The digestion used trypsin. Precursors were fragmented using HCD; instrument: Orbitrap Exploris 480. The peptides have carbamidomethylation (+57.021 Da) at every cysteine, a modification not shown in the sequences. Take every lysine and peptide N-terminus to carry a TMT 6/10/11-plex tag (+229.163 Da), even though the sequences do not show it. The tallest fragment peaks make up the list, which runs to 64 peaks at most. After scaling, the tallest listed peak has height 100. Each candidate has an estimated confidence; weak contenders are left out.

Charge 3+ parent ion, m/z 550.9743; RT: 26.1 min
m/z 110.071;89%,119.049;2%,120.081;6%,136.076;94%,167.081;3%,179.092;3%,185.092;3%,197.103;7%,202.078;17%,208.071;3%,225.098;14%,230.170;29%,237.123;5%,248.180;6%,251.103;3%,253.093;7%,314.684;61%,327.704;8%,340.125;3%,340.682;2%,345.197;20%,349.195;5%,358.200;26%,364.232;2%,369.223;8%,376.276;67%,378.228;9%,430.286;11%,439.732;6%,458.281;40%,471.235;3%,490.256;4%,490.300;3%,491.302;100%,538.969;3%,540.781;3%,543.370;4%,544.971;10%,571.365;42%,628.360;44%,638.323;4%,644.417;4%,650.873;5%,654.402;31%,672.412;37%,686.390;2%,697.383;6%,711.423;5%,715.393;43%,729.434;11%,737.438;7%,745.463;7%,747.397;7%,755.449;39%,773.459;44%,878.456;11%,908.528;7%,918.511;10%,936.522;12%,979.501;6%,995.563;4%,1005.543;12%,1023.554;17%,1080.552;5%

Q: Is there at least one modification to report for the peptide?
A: Nope.

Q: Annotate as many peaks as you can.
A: y1 +K (376.276); y2 +D (491.302); y3 +H (628.360); y3^2 (314.684); y4 +S (715.393); y4^2 (358.200); y5 +Y (878.456); y5^2 (439.732); y6 +T (979.501); y6^2 (490.256); y7 +T (1080.552); y7^2 (540.781); b1 +D (345.197); b2 +I (458.281); b3 +L (571.365); b4 +T (672.412); b5 +T (773.459); b6 +Y (936.522); b7 +S (1023.554); b9^2 +HD (638.323); y4-H2O (697.383); y4-H2O^2 (349.195); b4-H2O (654.402); b5-H2O (755.449); b6-H2O (918.511); b7-H2O (1005.543); a2 (430.286); a3 (543.370); a4 (644.417); a5 (745.463); a6 (908.528); a7 (995.563); prec-H2O^3 (544.971); internal SH-CO (197.103); internal SH (225.098); internal YS (251.103); internal HD (253.093); internal SHD (340.125); Imm-H (110.071); Imm-Y (136.076); intact tag (230.170)

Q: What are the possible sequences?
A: DILTTYSHDK
Probability correct: 99%

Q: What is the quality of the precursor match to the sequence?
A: The theoretical m/z is 550.9750, which gives an error of -1.2 ppm.

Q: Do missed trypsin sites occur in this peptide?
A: None were missed.

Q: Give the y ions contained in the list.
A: y1, y2, y3, y4, y5, y6 and y7.

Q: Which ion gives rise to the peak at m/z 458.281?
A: The annotation at m/z 458.281 is b2, which stands for the first 2 residues (DI), charge 1+.